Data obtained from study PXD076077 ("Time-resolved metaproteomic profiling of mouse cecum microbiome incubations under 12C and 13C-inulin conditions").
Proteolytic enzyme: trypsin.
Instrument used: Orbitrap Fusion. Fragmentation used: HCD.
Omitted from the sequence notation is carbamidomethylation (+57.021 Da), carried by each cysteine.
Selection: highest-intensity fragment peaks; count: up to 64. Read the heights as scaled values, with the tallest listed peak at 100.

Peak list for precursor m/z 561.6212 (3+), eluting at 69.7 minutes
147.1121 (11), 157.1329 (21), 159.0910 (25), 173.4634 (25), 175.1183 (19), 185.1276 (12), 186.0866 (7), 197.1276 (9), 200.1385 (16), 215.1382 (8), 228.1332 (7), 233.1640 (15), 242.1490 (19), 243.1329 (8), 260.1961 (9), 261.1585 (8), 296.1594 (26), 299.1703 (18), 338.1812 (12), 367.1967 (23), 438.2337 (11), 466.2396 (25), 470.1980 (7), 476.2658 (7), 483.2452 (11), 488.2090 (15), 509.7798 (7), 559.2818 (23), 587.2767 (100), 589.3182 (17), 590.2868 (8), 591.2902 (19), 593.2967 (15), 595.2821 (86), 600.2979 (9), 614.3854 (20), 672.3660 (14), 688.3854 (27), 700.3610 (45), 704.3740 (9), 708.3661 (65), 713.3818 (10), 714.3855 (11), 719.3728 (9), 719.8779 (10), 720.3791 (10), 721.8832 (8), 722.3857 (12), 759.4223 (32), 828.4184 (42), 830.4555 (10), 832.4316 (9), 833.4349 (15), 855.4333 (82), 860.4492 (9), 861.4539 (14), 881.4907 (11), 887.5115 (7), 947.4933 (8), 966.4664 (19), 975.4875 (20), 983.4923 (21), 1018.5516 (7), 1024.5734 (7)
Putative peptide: RDESVLQFIEQYR
Estimated confidence: high, 99%
Close rivals: none close
Formula: C74H115N21O24; Calculated monoisotopic mass: 1681.8424 Da; Error: -0.4 ppm; Cleavages seen: 9 of 12; Observed mass: 1681.842 Da; Residues the ladder does not order: R1-S4
Explained peaks: 175.1183 (y1); 215.1382 (internal IE-CO); 233.1640 (internal FI-CO); 242.1490 (internal LQ); 243.1329 (internal IE); 261.1585 (internal FI); 338.1812 (y2); 466.2396 (y3); 470.1980 (b4-H2O); 483.2452 (y7-H2O++); 488.2090 (b4); 559.2818 (a5); 587.2767 (b5); 589.3182 (y9-H2O++); 595.2821 (y4); 672.3660 (a6); 700.3610 (b6); 708.3661 (y5); 828.4184 (b7); 855.4333 (y6); 947.4933 (a8); 966.4664 (y7-NH3); 975.4875 (b8); 983.4923 (y7)